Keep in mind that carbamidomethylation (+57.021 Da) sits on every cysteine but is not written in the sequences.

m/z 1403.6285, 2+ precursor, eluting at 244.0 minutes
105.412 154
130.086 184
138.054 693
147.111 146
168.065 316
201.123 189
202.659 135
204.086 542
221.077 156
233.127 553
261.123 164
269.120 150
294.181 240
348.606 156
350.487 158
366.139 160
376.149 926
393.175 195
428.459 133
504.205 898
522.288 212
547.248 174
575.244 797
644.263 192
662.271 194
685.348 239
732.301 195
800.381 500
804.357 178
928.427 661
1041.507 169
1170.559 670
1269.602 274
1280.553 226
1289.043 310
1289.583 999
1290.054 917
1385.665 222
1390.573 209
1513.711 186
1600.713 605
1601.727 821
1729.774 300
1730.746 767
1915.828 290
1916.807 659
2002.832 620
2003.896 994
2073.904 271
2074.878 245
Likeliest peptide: DLPYDQASWESEDVEIQDYDLFK with an M+1 precursor (very likely, 90%)
Mods: none
Formula: C126H177N27O46
Calculated mass: 2804.2341 Da
Organism: Homo sapiens
Measured neutral mass: 2805.242 Da (M+1 peak)
Order not fixed by the main ion series: D1-L2, P3-Q6, E12-D13, D20-L21
Fragment annotation: [(130.086, "y1-17"), (147.111, "y1"), (201.123, "a2"), (294.181, "y2"), (376.149, "int PYD"), (504.205, "int PYDQ"), (522.288, "y4"), (575.244, "int PYDQA"), (662.271, "int PYDQAS"), (685.348, "y5"), (732.301, "b6"), (800.381, "y6"), (928.427, "y7"), (1041.507, "y8"), (1170.559, "y9"), (1269.602, "y10"), (1280.553, "y21-17^2"), (1289.043, "y21^2"), (1513.711, "y12"), (1600.713, "y13"), (1601.727, "y13+i"), (1729.774, "y14"), (1915.828, "y15"), (2002.832, "y16"), (2073.904, "y17")]

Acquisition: The biological source of the sample is Homo sapiens. Sample details: fraction: 02. Digestion: trypsin. Frag. method: HCD.